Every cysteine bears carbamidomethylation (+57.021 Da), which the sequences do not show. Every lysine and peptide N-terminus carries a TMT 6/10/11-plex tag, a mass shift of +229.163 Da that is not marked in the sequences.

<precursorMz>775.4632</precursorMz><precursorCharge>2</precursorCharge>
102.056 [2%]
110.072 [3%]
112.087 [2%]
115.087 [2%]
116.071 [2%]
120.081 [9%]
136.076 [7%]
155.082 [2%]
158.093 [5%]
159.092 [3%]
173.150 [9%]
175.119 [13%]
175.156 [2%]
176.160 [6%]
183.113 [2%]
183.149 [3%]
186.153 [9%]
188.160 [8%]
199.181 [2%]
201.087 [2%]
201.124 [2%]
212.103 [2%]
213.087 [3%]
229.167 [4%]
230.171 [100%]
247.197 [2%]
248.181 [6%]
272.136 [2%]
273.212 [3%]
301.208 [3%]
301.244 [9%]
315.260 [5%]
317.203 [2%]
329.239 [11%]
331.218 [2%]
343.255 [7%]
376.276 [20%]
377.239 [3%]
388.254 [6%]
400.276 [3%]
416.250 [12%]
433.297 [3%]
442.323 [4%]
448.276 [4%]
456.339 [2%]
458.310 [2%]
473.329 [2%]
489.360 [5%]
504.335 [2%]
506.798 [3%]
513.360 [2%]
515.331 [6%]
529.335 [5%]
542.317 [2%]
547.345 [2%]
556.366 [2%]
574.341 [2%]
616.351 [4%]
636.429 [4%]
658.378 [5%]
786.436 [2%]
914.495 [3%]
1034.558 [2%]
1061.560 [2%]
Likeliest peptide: WLEQQFLK
Probability: 0.99
Could also be: n/a
Modifications: only the fixed ones
Molecular formula: C69[13C]8H118N14[15N]2O17
Monoisotopic mass: 1548.9070 Da
Precursor mass error: +3.1 ppm
Explained intensity: 48%
Backbone bonds with an ion: 7 of 7
Observed mass: 1548.912 Da
Marked peaks:
230.171	tag ion
376.276	y1
416.250	b1
120.081	imm(F)
388.254	a1
489.360	y2
529.335	b2
658.378	b3
636.429	y3
914.495	b5
159.092	imm(W)
786.436	b4
1061.560	b6
102.056	imm(E)

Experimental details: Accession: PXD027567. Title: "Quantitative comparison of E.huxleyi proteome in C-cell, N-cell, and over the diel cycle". The sample comes from Emiliania huxleyi. Peptides were generated by digestion with trypsin. The mass spectrometer used was Q Exactive HF, with HCD as the fragmentation method.